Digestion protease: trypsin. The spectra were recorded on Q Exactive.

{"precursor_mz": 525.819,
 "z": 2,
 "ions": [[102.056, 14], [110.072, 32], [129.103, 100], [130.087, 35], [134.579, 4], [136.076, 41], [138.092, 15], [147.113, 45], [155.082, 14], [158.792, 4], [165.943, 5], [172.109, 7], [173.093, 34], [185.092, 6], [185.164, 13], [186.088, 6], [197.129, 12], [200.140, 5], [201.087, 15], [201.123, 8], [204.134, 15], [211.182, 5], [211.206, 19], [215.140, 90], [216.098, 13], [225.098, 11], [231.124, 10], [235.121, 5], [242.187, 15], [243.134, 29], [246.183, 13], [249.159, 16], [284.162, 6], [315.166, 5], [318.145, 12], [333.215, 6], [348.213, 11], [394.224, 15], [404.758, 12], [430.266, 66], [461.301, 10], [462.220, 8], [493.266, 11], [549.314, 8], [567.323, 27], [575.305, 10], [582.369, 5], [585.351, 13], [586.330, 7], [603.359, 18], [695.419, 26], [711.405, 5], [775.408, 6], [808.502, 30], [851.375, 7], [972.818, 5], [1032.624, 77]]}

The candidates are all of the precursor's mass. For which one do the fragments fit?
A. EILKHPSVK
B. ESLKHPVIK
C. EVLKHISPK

A
In terms of matched b and y ions, the counts are 12 for A, 2 for B and 2 for C.

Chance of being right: 0.99
Assigned peaks:
147.113 y1
246.183 y2
333.215 y3
430.266 y4
567.323 y5
284.162 y5 2+
695.419 y6
348.213 y6 2+
808.502 y7
404.758 y7 2+
461.301 y8 2+
243.134 b2
129.103 y1-H2O
130.087 y1-NH3
549.314 y5-H2O
603.359 b5-H2O
394.224 b7-H2O 2+
102.056 a1
215.140 a2
185.092 int(PS)
235.121 int(HP)
242.187 int(LK)
110.072 immonium H